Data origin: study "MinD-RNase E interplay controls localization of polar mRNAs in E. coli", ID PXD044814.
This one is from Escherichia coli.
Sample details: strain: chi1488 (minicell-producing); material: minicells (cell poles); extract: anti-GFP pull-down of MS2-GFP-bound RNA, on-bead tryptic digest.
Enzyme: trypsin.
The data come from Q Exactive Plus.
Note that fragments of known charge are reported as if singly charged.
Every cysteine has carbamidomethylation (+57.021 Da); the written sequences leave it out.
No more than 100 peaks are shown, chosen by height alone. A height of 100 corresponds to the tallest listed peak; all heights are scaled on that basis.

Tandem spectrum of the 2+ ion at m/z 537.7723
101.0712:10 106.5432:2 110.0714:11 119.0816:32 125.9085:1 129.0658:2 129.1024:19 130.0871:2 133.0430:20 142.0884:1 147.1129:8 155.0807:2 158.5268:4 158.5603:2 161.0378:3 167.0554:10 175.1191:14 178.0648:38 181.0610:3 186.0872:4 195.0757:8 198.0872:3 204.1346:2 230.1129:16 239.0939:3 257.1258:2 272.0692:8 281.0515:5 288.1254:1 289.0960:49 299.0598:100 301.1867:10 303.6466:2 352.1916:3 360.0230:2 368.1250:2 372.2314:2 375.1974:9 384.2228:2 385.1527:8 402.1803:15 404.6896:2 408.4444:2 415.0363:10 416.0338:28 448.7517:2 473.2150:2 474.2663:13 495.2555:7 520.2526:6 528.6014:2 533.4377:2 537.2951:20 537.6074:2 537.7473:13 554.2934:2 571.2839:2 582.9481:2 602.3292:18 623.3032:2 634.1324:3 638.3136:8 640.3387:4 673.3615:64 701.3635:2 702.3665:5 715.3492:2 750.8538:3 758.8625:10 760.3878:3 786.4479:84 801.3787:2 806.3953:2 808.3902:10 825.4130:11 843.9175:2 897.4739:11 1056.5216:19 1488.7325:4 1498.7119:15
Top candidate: CQLAQVAER
Confidence in the match: secure
Could also be: none in contention
Modifications: only the fixed ones | Calculated mass: 1073.5288 Da | Matched intensity: 39% | Bond coverage: 6 of 8 | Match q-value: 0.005 | Protein match: Beta-galactosidase (lacZ, Q8X685) | Organism: Escherichia coli
What each peak is: {"175.1191": "y1", "375.1974": "y3", "474.2663": "y4", "602.3292": "y5", "673.3615": "y6", "786.4479": "y7", "289.0960": "b2", "402.1803": "b3", "473.2150": "b4", "897.4739": "y8-17", "448.7517": "y8-18^2", "272.0692": "b2-17", "385.1527": "b3-17", "133.0430": "a1", "101.0712": "immonium Q"}